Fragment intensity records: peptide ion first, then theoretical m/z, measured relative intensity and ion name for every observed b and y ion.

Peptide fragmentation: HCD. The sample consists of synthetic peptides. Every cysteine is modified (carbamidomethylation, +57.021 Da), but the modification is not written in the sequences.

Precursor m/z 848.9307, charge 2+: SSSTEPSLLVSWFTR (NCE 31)
{"mz": 1205.668, "i": 10000} y_10
{"mz": 696.346, "i": 1899} y_5
{"mz": 795.415, "i": 1700} y_6
{"mz": 908.499, "i": 1600} y_7
{"mz": 1108.615, "i": 800} y_9
{"mz": 175.071, "i": 700} b_2
{"mz": 1334.710, "i": 700} y_11
{"mz": 603.338, "i": 600} y_10(2+)
{"mz": 1021.583, "i": 500} y_8
{"mz": 423.235, "i": 400} y_3
{"mz": 609.314, "i": 400} y_4
{"mz": 175.119, "i": 300} y_1
{"mz": 492.194, "i": 300} b_5
{"mz": 276.167, "i": 200} y_2
{"mz": 363.151, "i": 200} b_4
{"mz": 1435.758, "i": 200} y_12
{"mz": 1522.790, "i": 100} y_13

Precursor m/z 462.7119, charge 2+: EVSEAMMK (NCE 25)
{"mz": 696.305, "i": 10000} y_6
{"mz": 480.231, "i": 5601} y_4
{"mz": 348.656, "i": 3000} y_6(2+)
{"mz": 278.153, "i": 2000} y_2
{"mz": 409.194, "i": 1899} y_3
{"mz": 609.273, "i": 1899} y_5
{"mz": 147.113, "i": 1400} y_1
{"mz": 229.118, "i": 800} b_2
{"mz": 795.374, "i": 300} y_7
{"mz": 398.191, "i": 200} y_7(2+)

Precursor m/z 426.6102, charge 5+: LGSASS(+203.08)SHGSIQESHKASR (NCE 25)
{"mz": 600.954, "i": 10000} y_15(3+)
{"mz": 624.633, "i": 7300} y_16(3+)
{"mz": 171.113, "i": 2700} b_2
{"mz": 600.310, "i": 2000} y_11(2+)
{"mz": 599.619, "i": 1899} b_16(3+)
{"mz": 571.943, "i": 1400} y_14(3+)
{"mz": 343.191, "i": 1000} y_6(2+)
{"mz": 814.417, "i": 1000} y_7
{"mz": 475.239, "i": 600} y_13(3+)
{"mz": 668.839, "i": 600} y_12(2+)
{"mz": 685.374, "i": 600} y_6
{"mz": 258.145, "i": 500} b_3
{"mz": 471.741, "i": 500} y_8(2+)
{"mz": 712.355, "i": 500} y_13(2+)
{"mz": 446.229, "i": 400} y_12(3+)
{"mz": 329.182, "i": 300} b_4
{"mz": 333.188, "i": 300} y_3

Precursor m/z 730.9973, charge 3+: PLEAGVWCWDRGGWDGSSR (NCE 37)
{"mz": 406.204, "i": 10000} y_4
{"mz": 211.144, "i": 4099} b_2
{"mz": 489.231, "i": 3799} y_9(2+)
{"mz": 990.924, "i": 3601} y_17(2+)
{"mz": 926.403, "i": 3301} y_16(2+)
{"mz": 175.119, "i": 2600} y_1
{"mz": 340.187, "i": 2300} b_3
{"mz": 1047.466, "i": 2100} y_18(2+)
{"mz": 821.354, "i": 2000} y_8
{"mz": 890.884, "i": 1899} y_15(2+)
{"mz": 812.839, "i": 1700} y_13(2+)
{"mz": 719.799, "i": 1100} y_12(2+)
{"mz": 862.373, "i": 700} y_14(2+)
{"mz": 521.231, "i": 600} y_5
{"mz": 639.784, "i": 600} y_11(2+)
{"mz": 411.224, "i": 500} b_4
{"mz": 764.332, "i": 500} y_7
{"mz": 262.151, "i": 400} y_2
{"mz": 468.245, "i": 300} b_5
{"mz": 546.745, "i": 300} y_10(2+)
{"mz": 977.455, "i": 300} y_9
{"mz": 1278.561, "i": 200} y_11

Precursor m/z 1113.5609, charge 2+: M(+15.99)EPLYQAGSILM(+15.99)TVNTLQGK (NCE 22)
{"mz": 975.522, "i": 10000} y_18(2+)
{"mz": 1120.603, "i": 3125} y_10
{"mz": 1377.741, "i": 2500} y_13
{"mz": 660.367, "i": 1875} y_6
{"mz": 778.344, "i": 1875} b_6
{"mz": 849.381, "i": 1875} b_7
{"mz": 1448.778, "i": 1875} y_14
{"mz": 1576.836, "i": 1875} y_15
{"mz": 204.134, "i": 1250} y_2
{"mz": 332.193, "i": 1250} y_3
{"mz": 487.222, "i": 1250} b_4
{"mz": 650.285, "i": 1250} b_5
{"mz": 1007.519, "i": 1250} y_9
{"mz": 1106.519, "i": 1250} b_10
{"mz": 860.484, "i": 625} y_8
{"mz": 1219.603, "i": 625} b_11
{"mz": 1320.719, "i": 625} y_12
{"mz": 1739.900, "i": 625} y_16

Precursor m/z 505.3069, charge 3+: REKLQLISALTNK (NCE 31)
{"mz": 633.357, "i": 10000} y_6
{"mz": 384.740, "i": 5137} b_6(2+)
{"mz": 746.441, "i": 3784} y_7
{"mz": 261.156, "i": 2433} y_2
{"mz": 441.282, "i": 1892} b_7(2+)
{"mz": 520.317, "i": 1892} b_9(2+)
{"mz": 362.203, "i": 1621} y_3
{"mz": 546.325, "i": 1621} y_5
{"mz": 768.473, "i": 1621} b_6
{"mz": 147.113, "i": 1351} y_1
{"mz": 655.389, "i": 1351} b_5
{"mz": 859.525, "i": 1351} y_8
{"mz": 475.287, "i": 1081} y_4
{"mz": 527.330, "i": 1081} b_4
{"mz": 576.859, "i": 1081} b_10(2+)
{"mz": 286.151, "i": 811} b_2
{"mz": 627.382, "i": 811} b_11(2+)
{"mz": 414.246, "i": 540} b_3
{"mz": 684.404, "i": 540} b_12(2+)
{"mz": 881.557, "i": 540} b_7

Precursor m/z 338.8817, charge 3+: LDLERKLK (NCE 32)
{"mz": 673.436, "i": 10000} y_5
{"mz": 147.113, "i": 9229} y_1
{"mz": 451.277, "i": 7690} y_7(2+)
{"mz": 393.763, "i": 5127} y_6(2+)
{"mz": 755.441, "i": 4614} b_6
{"mz": 229.118, "i": 3589} b_2
{"mz": 544.393, "i": 3076} y_4
{"mz": 260.197, "i": 2820} y_2

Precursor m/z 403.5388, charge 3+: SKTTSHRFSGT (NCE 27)
{"mz": 120.066, "i": 10000} y_1
{"mz": 497.241, "i": 7798} y_9(2+)
{"mz": 545.275, "i": 4800} b_10(2+)
{"mz": 216.134, "i": 1700} b_2
{"mz": 791.379, "i": 1600} y_7
{"mz": 396.193, "i": 1500} y_7(2+)
{"mz": 567.289, "i": 1500} y_5
{"mz": 561.289, "i": 1300} y_10(2+)
{"mz": 352.677, "i": 1200} y_6(2+)
{"mz": 516.765, "i": 1000} b_9(2+)
{"mz": 704.347, "i": 900} y_6
{"mz": 399.714, "i": 500} b_7(2+)
{"mz": 892.427, "i": 500} y_8
{"mz": 473.249, "i": 400} b_8(2+)
{"mz": 177.087, "i": 300} y_2
{"mz": 317.182, "i": 200} b_3
{"mz": 411.187, "i": 200} y_4
{"mz": 418.230, "i": 200} b_4
{"mz": 993.475, "i": 100} y_9

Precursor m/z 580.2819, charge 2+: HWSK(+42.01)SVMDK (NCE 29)
{"mz": 836.418, "i": 10000} y_7
{"mz": 1022.498, "i": 7598} y_8
{"mz": 324.146, "i": 7500} b_2
{"mz": 262.140, "i": 3601} y_2
{"mz": 393.180, "i": 3101} y_3
{"mz": 147.113, "i": 3000} y_1
{"mz": 767.383, "i": 2700} b_6
{"mz": 749.386, "i": 2600} y_6
{"mz": 1013.451, "i": 2400} b_8
{"mz": 898.424, "i": 1500} b_7
{"mz": 579.281, "i": 1400} y_5
{"mz": 668.315, "i": 1400} b_5
{"mz": 511.752, "i": 1000} y_8(2+)
{"mz": 581.283, "i": 900} b_4
{"mz": 492.249, "i": 700} y_4
{"mz": 411.178, "i": 300} b_3
{"mz": 334.661, "i": 200} b_5(2+)
{"mz": 384.195, "i": 100} b_6(2+)

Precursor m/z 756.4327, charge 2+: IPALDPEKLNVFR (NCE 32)
{"mz": 1002.573, "i": 10000} y_8
{"mz": 699.891, "i": 8501} y_12(2+)
{"mz": 282.181, "i": 3999} b_3
{"mz": 501.790, "i": 2600} y_8(2+)
{"mz": 510.292, "i": 2500} b_5
{"mz": 1117.600, "i": 2300} y_9
{"mz": 211.144, "i": 2100} b_2
{"mz": 1301.721, "i": 1400} y_11
{"mz": 175.119, "i": 1200} y_1
{"mz": 776.478, "i": 1200} y_6
{"mz": 648.383, "i": 1000} y_5
{"mz": 615.846, "i": 900} y_10(2+)
{"mz": 651.364, "i": 900} y_11(2+)
{"mz": 535.299, "i": 800} y_4
{"mz": 559.304, "i": 800} y_9(2+)
{"mz": 1230.684, "i": 800} y_10
{"mz": 395.265, "i": 500} b_4
{"mz": 322.187, "i": 400} y_2
{"mz": 905.520, "i": 400} y_7
{"mz": 1398.774, "i": 300} y_12
{"mz": 421.256, "i": 200} y_3
{"mz": 736.388, "i": 200} b_7
{"mz": 864.483, "i": 100} b_8